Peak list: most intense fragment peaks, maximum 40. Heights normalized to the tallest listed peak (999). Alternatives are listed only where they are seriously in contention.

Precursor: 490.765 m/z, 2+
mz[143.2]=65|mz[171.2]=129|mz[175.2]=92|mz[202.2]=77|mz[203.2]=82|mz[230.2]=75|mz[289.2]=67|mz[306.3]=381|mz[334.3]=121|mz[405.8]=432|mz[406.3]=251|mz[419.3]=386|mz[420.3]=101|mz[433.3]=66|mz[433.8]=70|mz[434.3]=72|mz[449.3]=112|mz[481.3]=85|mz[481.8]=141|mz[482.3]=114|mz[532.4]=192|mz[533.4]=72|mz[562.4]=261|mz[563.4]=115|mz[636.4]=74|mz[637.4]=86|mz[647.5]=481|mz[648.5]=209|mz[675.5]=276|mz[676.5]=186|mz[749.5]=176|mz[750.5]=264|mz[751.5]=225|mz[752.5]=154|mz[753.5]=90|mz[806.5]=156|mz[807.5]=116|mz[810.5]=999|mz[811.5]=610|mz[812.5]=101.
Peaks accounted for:
y1	175.2
y3	419.3
y4	532.4
y5	647.5
y6	810.5
y6 2+	405.8
b2	171.2
b3	334.3
b4	449.3
b5	562.4
b6	675.5
b7	806.5
y2-NH3	289.2
a2	143.2
y2 or a3	306.3
parent-H2O 2+	481.8
y3 isotope	420.3
y4 isotope	533.4
b5 isotope	563.4
y5 isotope	648.5
y6 isotope	811.5
Candidate sequences: {"GLYDLLMR": "99%"}
Mods: none; Chemical formula: C44H73N11O12S; Intensity explained: 70%; Backbone bonds with an ion: 6 of 7; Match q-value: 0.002; Stretches of unproven order: G1-L2

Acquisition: Organisms in this study: Bifidobacterium longum subsp. infantis and Bifidobacterium longum subsp. infantis ATCC 15697 = JCM 1222 = DSM 20088. The sample: strain: ATCC 15697 (UMA 272); material: cells; medium: modified MRS with L-cysteine 0.03% and N-acetylglucosamine 2%; treatment: 15N-labeled N-acetylglucosamine; time: mid-exponential phase. The digestion used trypsin. Data acquired on Orbitrap Fusion. The fragment scans are low resolution (about ±0.5 m/z).